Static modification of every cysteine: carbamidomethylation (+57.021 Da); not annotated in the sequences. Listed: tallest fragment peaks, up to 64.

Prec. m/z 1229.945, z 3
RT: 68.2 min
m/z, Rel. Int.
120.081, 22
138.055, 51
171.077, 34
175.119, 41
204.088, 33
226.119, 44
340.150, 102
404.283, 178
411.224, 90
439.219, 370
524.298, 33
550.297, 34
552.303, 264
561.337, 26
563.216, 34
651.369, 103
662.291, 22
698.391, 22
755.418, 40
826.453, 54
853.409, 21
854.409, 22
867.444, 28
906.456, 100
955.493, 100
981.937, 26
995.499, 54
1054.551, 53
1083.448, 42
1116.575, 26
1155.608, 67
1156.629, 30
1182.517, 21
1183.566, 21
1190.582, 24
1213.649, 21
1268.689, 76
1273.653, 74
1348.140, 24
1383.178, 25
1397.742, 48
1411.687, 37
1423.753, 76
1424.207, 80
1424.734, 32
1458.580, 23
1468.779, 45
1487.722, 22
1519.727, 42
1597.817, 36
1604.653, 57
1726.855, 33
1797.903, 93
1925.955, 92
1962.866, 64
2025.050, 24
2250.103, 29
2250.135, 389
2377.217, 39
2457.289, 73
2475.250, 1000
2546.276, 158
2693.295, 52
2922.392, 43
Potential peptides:
1) [-17.0265]-QVEVIVDTGAM[+15.9949]APGAPQVQAEEAELTVEAGHTATLR, 99%
Modified residues: cyclisation to pyroglutamate on the N-terminus and oxidation on M11
Monoisotopic mass: 3686.8098 Da
Explained intensity: 75%
Bonds covered: 26 of 35
Organism: Homo sapiens
Precursor neutral mass: 3686.813 Da
Annotated peaks:
175.119  y1
561.337  y5
698.391  y6
755.418  y7
826.453  y8
955.493  y9
1054.551  y10
1155.608  y11
1268.689  y12
1397.742  y13
1468.779  y14
1597.817  y15
1726.855  y16
1797.903  y17
1925.955  y18
2025.050  y19
2250.135  y21
2475.250  y24
2546.276  y25
1273.653  y25^2
2693.295  y26
2922.392  y29
340.150  b3
439.219  b4
552.303  b5
651.369  b6
867.444  b8
995.499  b10
1116.575  y21-H2O^2
906.456  b9-H2O
411.224  a4
226.119  int(PQ)
550.297  int(PGAPQV)

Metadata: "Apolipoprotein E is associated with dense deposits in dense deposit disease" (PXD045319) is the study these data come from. Origin (species): Homo sapiens. Proteins were proteolysed with trypsin.